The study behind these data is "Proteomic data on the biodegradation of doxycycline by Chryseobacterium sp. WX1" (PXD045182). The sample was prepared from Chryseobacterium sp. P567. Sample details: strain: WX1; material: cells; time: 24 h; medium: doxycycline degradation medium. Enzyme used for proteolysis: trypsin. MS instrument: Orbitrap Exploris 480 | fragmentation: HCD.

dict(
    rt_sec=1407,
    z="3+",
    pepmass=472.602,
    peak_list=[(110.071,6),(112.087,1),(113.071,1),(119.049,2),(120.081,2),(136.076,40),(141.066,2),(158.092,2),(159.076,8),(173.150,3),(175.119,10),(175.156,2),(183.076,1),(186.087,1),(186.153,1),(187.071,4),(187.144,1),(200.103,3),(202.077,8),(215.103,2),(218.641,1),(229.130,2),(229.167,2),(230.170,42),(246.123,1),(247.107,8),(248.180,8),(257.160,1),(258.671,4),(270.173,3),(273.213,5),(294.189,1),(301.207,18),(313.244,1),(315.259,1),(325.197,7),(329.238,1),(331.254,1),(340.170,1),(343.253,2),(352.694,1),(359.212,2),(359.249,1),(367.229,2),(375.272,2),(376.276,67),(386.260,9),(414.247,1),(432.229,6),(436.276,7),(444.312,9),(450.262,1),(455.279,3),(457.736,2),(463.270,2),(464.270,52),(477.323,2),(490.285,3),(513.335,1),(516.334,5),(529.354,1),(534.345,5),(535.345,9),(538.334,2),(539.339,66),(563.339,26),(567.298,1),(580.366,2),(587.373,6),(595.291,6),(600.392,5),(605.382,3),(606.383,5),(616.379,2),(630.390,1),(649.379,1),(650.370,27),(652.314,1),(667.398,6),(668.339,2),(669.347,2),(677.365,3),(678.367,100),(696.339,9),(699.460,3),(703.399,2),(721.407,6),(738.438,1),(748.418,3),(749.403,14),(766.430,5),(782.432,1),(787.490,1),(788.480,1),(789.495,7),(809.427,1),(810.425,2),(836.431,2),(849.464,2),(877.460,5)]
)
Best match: [TMT6plex]-AYVDAQYK[TMT6plex], probability 99%
Monoisotopic mass: 1414.7862 Da
Intensity explained: 70%
Protein: TonB-dependent siderophore receptor (EU348_12360, A0A411DNI3)
Cleavage: one end was not made by the enzyme
Stretches of unproven order: none
Identified fragments: 136.08 is imm Y, 159.08 is int. DA-CO, 187.07 is int. DA, 200.10 is int. AQ, 215.10 is int. VD, 230.17 is whole tag, 270.17 is y2++, 273.21 is a1+, 301.21 is b1+, 359.25 is y1-NH3+, 376.28 is y1+, 436.28 is a2+, 464.27 is b2+, 535.35 is a3+, 539.34 is y2+, 563.34 is b3+, 650.37 is y3-NH3+, 667.40 is y3+, 678.37 is b4+, 721.41 is y4-NH3+, 738.44 is y4+, 749.40 is b5+, 836.43 is y5-NH3+, 849.46 is a6+, 877.46 is b6+